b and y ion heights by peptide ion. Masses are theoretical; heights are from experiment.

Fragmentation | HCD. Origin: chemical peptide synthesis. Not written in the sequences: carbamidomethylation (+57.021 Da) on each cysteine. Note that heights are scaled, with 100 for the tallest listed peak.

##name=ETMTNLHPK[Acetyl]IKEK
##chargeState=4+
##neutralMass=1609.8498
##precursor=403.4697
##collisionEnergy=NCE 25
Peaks
147.113;6 y1, 231.098;1 b2, 276.155;1 y2, 307.855;1 y7 3+, 345.550;4 y8 3+, 383.564;15 y9 3+, 392.750;51 y6 2+, 404.250;3 y3,
417.247;63 y10 3+, 460.927;29 y11 3+, 461.279;41 y7 2+, 517.334;2 y4, 517.821;29 y8 2+, 574.843;55 y9 2+, 625.367;100 y10 2+, 687.440;2 y5,
690.887;3 y11 2+, 784.493;27 y6, 921.552;3 y7

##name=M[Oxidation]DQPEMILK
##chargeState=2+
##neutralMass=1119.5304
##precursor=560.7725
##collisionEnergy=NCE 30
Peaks
147.113;21 y1, 260.197;19 y2, 263.070;23 b2, 365.712;6 y6 2+, 373.281;5 y3, 391.128;31 b3, 504.321;10 y4, 633.364;5 y5,
730.417;100 y6, 748.264;3 b6, 858.475;12 y7, 973.502;12 y8

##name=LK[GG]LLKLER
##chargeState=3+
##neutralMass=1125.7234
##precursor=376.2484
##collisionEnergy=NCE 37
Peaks
175.119;97 y1, 273.174;7 y4 2+, 304.162;31 y2, 329.716;8 y5 2+, 356.229;5 b2, 386.258;13 y6 2+, 412.292;16 b6 2+, 417.246;89 y3,
469.313;5 b3, 545.341;85 y4, 658.425;100 y5, 771.509;79 y6

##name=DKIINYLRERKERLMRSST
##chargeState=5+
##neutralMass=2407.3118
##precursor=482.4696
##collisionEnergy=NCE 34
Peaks
104.052;3 imm. M, 120.066;100 y1, 207.098;1 y2, 244.129;23 b2, 357.213;11 b3, 421.903;8 y10 3+, 425.732;5 y7 2+, 464.917;4 y11 3+,
554.301;6 y9 2+, 572.329;8 b13 3+, 573.319;5 b9 2+, 609.000;4 y14 3+, 647.015;25 y15 3+, 651.370;5 b10 2+, 684.709;19 y16 3+

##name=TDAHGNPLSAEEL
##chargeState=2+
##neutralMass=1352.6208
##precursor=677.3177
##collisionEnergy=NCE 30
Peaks
132.102;48 y1, 217.082;15 b2, 261.145;25 y2, 288.119;37 b3, 347.151;17 b7 2+, 390.187;20 y3, 403.693;17 b8 2+, 425.178;14 b4,
447.209;32 b9 2+, 482.199;20 b5, 482.728;14 b10 2+, 547.249;14 b11 2+, 548.256;9 y5, 596.242;100 b6, 611.770;6 b12 2+, 693.295;18 b7,
758.393;6 y7, 806.379;94 b8, 893.411;43 b9, 964.448;43 b10, 1093.491;63 b11, 1222.533;15 b12

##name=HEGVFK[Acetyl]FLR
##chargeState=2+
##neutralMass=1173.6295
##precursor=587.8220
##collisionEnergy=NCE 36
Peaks
175.119;16 y1, 267.109;45 b2, 288.203;4 y2, 324.130;6 b3, 370.690;1 b6 2+, 423.199;6 b4, 435.271;5 y3, 605.377;6 y4,
740.373;3 b6, 752.445;22 y5, 851.514;7 y6, 887.441;3 b7, 908.535;100 y7, 1037.578;74 y8

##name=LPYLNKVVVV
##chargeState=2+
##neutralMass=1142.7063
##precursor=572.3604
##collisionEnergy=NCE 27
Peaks
118.086;12 y1, 211.144;18 b2, 217.155;44 y2, 316.223;2 y3, 374.207;13 b3, 414.753;9 b7 2+, 464.287;34 b8 2+, 467.292;3 y8 2+,
487.292;6 b4, 513.821;38 b9 2+, 515.818;100 y9 2+, 543.386;2 y5, 601.334;6 b5, 657.429;12 y6, 729.429;8 b6, 770.513;14 y7,
828.498;25 b7, 927.566;61 b8, 933.577;27 y8, 1026.635;15 b9, 1030.630;8 y9

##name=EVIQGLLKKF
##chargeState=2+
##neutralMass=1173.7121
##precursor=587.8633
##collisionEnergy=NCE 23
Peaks
166.086;100 y1, 229.118;47 b2, 294.181;39 y2, 417.266;14 y7 2+, 473.808;54 y8 2+, 505.324;31 b9 2+, 705.466;42 y6, 753.451;19 b7,
833.524;35 y7, 881.545;16 b8, 946.608;30 y8

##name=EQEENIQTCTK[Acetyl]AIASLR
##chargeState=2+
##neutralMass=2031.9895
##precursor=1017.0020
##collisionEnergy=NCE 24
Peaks
175.119;9 y1, 258.108;6 b2, 288.203;7 y2, 375.235;28 y3, 387.151;8 b3, 446.272;57 y4, 559.356;21 y5, 630.237;8 b5,
630.393;29 y6, 743.321;24 b6, 759.409;2 y13 2+, 800.499;9 y7, 871.379;9 b7, 888.451;7 y15 2+, 901.547;18 y8, 952.481;2 y16 2+,
972.427;5 b8, 1061.577;35 y9, 1162.625;67 y10, 1290.683;100 y11, 1403.767;18 y12, 1517.810;17 y13, 1587.732;7 b13, 1646.853;8 y14

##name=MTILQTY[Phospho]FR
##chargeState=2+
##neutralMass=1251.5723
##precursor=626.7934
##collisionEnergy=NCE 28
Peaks
175.119;9 y1, 233.095;32 b2, 322.187;6 y2, 346.180;28 b3, 397.665;3 y5 2+, 454.207;8 y6 2+, 459.264;6 b4, 510.749;3 y7 2+,
565.217;15 y3, 666.265;58 y4, 794.323;20 y5, 907.407;100 y6, 1020.491;43 y7, 1121.539;15 y8